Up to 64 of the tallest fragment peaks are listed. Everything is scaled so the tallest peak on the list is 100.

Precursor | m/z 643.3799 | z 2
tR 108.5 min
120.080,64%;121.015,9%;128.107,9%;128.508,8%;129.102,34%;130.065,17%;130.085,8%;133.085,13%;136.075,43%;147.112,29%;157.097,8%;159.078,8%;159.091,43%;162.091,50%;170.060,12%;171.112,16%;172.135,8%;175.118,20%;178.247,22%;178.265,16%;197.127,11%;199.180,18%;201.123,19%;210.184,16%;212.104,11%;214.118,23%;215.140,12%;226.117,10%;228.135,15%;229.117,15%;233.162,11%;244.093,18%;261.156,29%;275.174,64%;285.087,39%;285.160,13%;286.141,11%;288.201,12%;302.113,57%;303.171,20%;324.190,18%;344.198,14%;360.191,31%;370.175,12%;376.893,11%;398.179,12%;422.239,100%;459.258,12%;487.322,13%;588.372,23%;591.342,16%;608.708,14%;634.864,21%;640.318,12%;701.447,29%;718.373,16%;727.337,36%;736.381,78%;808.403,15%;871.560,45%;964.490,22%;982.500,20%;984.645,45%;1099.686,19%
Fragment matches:
147.112: y(1) +K
261.156: y(2) +N
487.322: y(4) +LI
588.372: y(5) +T
701.447: y(6) +L
871.560: y(8) +GL
984.645: y(9) +L
1099.686: y(10) +D
302.113: b(2) +WD
129.102: y(1)-H2O
130.085: y(1)-NH3
634.864: parent-NH3^2+
286.141: internal DLG
159.091: W immonium
Assignment: WDLGLLTLINK
Certainty: very high
Formula: C61H100N14O16 | Bonds covered: 8 of 10 | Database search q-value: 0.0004 | Order not shown by the fragments: G4-L5

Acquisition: Experimental condition: organism: Saccharomyces cerevisiae. Proteolysis: trypsin. The method of fragmentation was HCD.